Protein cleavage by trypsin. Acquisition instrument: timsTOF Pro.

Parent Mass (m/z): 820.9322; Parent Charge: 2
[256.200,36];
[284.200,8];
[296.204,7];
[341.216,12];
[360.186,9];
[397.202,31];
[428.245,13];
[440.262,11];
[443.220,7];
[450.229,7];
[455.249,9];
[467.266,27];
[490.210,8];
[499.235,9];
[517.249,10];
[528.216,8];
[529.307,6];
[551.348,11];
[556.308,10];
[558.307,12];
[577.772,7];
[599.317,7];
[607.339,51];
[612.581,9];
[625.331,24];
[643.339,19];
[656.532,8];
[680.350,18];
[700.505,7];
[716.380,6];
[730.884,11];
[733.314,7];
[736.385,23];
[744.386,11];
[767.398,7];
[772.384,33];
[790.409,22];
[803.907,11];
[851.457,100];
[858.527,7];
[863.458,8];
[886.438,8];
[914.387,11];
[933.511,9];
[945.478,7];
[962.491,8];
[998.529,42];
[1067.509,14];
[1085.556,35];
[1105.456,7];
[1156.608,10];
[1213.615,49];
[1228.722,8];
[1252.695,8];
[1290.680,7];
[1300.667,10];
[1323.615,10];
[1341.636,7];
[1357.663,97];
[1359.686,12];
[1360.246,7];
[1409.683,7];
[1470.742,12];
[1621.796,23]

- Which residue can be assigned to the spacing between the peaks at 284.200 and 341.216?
  Peak-to-peak difference 57.016; matches glycine (G), residue mass 57.021.

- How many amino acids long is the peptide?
  A total of 15 residues.

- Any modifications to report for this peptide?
  Yes, the peptide has carbamidomethylation on the N-terminus.

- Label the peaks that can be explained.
  397.202 -> y3 +YSK, 607.339 -> y5 +PL, 851.457 -> y7 +PF, 998.529 -> y8 +F, 1085.556 -> y9 +S, 1156.608 -> y10 +A, 1213.615 -> y11 +G, 1300.667 -> y12 +S, 1357.663 -> y13 +G, 1470.742 -> y14 +I, 284.200 -> b2 +(+57.02)-LI, 341.216 -> b3 +G, 428.245 -> b4 +S, 556.308 -> b6 +GA, 643.339 -> b7 +S, 790.409 -> b8 +F, 736.385 -> y6-H2O, 467.266 -> b5-H2O, 625.331 -> b7-H2O, 772.384 -> b8-H2O, 256.200 -> a2

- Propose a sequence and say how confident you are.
  (+57.02)-LIGSGASFPFPLYSK (confidence 85%)

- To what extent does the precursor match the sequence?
  The theoretical m/z is 820.9378, which gives an error of -6.8 ppm.

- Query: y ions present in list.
  y3, y5, y7, y8, y9, y10, y11, y12, y13 and y14.

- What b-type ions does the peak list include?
  b2, b3, b4, b6, b7 and b8.